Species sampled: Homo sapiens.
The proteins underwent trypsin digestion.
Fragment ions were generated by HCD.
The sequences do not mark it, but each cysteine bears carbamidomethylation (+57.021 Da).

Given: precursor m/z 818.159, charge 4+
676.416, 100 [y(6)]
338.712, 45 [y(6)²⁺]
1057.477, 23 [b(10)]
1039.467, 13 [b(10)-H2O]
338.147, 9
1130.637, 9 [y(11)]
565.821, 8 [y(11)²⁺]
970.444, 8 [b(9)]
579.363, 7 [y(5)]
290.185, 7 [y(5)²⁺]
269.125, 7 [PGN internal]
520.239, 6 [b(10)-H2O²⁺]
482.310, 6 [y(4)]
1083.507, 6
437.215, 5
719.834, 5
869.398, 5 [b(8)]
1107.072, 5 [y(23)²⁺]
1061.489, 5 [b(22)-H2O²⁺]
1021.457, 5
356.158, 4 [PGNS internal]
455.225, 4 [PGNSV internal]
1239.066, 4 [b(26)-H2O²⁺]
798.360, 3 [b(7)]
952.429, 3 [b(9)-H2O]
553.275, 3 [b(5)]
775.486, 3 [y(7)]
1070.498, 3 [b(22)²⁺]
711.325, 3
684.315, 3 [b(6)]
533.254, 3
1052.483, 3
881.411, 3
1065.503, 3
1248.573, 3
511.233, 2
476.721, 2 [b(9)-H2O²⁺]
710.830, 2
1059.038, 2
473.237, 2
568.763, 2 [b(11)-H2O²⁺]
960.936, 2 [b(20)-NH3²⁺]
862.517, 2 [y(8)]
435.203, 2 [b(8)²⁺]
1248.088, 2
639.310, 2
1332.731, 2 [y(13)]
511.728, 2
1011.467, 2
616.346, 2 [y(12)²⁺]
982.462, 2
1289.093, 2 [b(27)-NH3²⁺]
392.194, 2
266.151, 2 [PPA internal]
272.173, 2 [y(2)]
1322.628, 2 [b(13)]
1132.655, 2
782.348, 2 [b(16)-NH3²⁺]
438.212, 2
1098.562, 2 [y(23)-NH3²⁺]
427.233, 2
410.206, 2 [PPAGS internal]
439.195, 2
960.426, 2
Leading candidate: THTNVMNATSPPAGSNGNSVTTPGNSVPPPLPR
Confidence in the match: 99%
Other possibilities: nothing close
Modifications: none | Molecular formula: C137H221N43O48S | Matched intensity: 80% | Bonds covered: 16 of 32 | Protein's organism: Homo sapiens